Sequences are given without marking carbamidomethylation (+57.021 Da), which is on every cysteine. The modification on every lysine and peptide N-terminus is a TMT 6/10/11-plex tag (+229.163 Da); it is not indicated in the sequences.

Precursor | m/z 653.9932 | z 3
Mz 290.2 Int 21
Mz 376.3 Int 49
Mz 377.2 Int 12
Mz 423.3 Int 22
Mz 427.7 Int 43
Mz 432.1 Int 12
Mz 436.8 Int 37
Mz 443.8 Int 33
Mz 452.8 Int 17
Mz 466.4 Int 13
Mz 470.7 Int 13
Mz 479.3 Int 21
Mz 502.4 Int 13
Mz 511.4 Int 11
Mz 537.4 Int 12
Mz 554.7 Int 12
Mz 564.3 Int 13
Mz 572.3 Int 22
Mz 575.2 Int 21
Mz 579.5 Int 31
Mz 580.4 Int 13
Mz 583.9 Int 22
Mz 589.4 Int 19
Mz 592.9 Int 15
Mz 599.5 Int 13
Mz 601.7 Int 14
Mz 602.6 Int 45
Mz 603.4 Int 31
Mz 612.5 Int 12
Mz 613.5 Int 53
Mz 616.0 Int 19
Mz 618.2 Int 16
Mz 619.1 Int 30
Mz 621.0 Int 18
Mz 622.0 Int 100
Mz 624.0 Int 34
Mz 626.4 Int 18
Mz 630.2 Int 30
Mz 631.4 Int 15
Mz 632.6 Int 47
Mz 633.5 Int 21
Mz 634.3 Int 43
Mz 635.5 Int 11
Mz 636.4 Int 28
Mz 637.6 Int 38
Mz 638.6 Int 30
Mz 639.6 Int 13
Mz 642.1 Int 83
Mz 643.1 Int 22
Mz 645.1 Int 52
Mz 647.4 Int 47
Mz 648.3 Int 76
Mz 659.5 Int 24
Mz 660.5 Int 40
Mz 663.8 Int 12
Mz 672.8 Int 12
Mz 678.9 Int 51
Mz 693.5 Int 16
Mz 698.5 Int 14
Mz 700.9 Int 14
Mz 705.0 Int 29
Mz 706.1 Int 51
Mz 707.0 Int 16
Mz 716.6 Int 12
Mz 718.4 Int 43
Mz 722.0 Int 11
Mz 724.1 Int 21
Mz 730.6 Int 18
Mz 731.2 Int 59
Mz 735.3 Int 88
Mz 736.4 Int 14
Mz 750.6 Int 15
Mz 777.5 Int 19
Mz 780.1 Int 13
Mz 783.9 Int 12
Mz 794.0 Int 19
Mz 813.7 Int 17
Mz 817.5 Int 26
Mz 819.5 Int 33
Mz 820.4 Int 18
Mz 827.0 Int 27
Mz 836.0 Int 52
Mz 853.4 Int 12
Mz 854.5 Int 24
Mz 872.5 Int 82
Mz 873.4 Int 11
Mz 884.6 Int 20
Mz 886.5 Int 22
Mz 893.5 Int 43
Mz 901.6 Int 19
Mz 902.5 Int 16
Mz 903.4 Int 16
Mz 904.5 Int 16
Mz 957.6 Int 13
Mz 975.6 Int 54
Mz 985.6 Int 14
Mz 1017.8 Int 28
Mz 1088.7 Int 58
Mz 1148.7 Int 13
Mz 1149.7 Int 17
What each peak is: y(2) +DR 290.2, y(5) +SQE 634.3, y(6) +T 735.3, y(7) +H 872.5, y(7)^2 436.8, y(8) +I 985.6, y(11)^2 +VSA 622.0, b(3) +VME 589.4, b(4) +E 718.4, b(5) +V 817.5, b(7) +SA 975.6, b(8) +I 1088.7, b(9)^2 +H 613.5, b(10)^2 +T 663.8, b(13)^2 +SQE 836.0, b(14)^2 +D 893.5, b(6)-H2O 886.5, b(7)-H2O 957.6, precursor-H2O^3 648.3, y(6) iso1 736.4, y(7) iso1 873.4
First choice: VMEEVSAIHTSQEDR - 99%
Modifications: only the fixed ones
Monoisotopic mass: 1958.9570 Da
Precursor error: +0.4 ppm
Matched intensity: 32%
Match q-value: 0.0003
Protein match: Adenomatous polyposis coli protein (APC, P25054)
Protein positions: 890-904
Organism: Homo sapiens

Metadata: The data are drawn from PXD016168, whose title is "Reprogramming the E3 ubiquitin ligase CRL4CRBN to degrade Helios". The sample under study is from Homo sapiens. Sample details: run type: fraction series; strain: Jurkat; material: cells; health: T-cell acute lymphoblastic leukemia cell line; time: 4 hours; tmt channels: vehicle (DMSO) x3, ALV1 1 µM, ALV2 1 µM; fraction: 10. Enzymatic digestion was performed using trypsin. Measured on Orbitrap Fusion Lumos (CID). Fragment m/z values are accurate only to about 0.5.